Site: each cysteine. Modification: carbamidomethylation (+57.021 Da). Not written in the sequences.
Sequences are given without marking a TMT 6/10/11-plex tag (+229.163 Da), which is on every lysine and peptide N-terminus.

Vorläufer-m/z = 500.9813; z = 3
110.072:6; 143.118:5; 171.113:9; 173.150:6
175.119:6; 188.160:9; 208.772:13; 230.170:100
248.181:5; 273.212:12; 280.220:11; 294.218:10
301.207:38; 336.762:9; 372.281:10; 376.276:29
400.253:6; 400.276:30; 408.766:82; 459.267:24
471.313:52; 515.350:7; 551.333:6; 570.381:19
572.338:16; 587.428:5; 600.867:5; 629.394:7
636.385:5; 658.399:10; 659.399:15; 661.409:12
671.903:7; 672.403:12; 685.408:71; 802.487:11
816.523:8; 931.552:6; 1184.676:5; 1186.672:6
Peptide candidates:
  AVAVDLGNRK [near certain]
PTMs: only the fixed ones; Calculated monoisotopic mass: 1499.9190 Da; Precursor mass error: +2.1 ppm; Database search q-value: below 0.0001
Peak identities: 143.118 = VA-CO internal | 171.113 = VA internal | 230.170 = cleaved tag | 273.212 = a1 | 301.207 = b1 | 372.281 = a2 | 376.276 = y1 | 400.253 = y5-NH3^2 | 400.276 = b2 | 408.766 = y5^2 | 471.313 = b3 | 515.350 = y2-NH3 | 551.333 = y8^2 | 570.381 = b4 | 600.867 = y9^2 | 629.394 = y3-NH3 | 685.408 = b5 | 816.523 = y5 | 931.552 = y6

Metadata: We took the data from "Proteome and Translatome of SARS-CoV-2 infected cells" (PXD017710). Sample source (organism): Homo sapiens. Sample details: run type: fraction series; material: cells; fraction: 6. The peptides result from digestion with trypsin. The spectra come from Q Exactive HF, and fragmentation was by HCD.